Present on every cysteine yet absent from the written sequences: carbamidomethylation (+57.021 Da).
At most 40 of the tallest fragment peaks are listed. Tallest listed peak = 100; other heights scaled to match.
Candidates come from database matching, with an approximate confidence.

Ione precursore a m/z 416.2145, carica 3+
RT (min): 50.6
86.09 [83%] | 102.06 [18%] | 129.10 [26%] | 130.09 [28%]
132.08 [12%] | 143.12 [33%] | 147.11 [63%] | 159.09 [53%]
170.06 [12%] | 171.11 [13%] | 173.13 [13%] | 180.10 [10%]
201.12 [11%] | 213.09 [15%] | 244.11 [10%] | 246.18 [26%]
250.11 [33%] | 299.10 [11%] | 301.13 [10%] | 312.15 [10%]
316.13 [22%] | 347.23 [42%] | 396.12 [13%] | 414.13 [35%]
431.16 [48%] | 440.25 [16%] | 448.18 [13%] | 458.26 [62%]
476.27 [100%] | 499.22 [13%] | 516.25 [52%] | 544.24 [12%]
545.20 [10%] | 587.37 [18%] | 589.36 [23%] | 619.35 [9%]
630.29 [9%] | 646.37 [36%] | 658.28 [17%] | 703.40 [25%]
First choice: WEDIGGLETVK [very strong]
Calculated monoisotopic mass: 1245.6241 Da | Error: -2.0 ppm | Matched intensity: 69% | From protein: CDC48 protein (SMACR_00109, A0A8S8ZNS3) | Location: 497-507 | Taxon: Sordaria macrospora | Order taken from the database: W1-E2
Peak identities:
86.09 [83%] <n/a> | 102.06 [18%] <E immonium> | 129.10 [26%] <y1-H2O> | 130.09 [28%] <y1-NH3>
132.08 [12%] <n/a> | 143.12 [33%] <internal-IG-CO> | 147.11 [63%] <y1> | 159.09 [53%] <W immonium>
170.06 [12%] <n/a> | 171.11 [13%] <internal-IG> | 173.13 [13%] <internal-TV-CO> | 180.10 [10%] <n/a>
201.12 [11%] <internal-TV> | 213.09 [15%] <n/a> | 244.11 [10%] <n/a> | 246.18 [26%] <y2>
250.11 [33%] <n/a> | 299.10 [11%] <n/a> | 301.13 [10%] <n/a> | 312.15 [10%] <n/a>
316.13 [22%] <b2> | 347.23 [42%] <y3> | 396.12 [13%] <n/a> | 414.13 [35%] <n/a>
431.16 [48%] <b3> | 440.25 [16%] <n/a> | 448.18 [13%] <n/a> | 458.26 [62%] <y4-H2O>
476.27 [100%] <y4> | 499.22 [13%] <n/a> | 516.25 [52%] <a4> | 544.24 [12%] <b4>
545.20 [10%] <n/a> | 587.37 [18%] <n/a> | 589.36 [23%] <y5> | 619.35 [9%] <n/a>
630.29 [9%] <a6> | 646.37 [36%] <y6> | 658.28 [17%] <b6> | 703.40 [25%] <y7>

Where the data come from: Sample from Sordaria macrospora. The enzyme used for digestion was trypsin.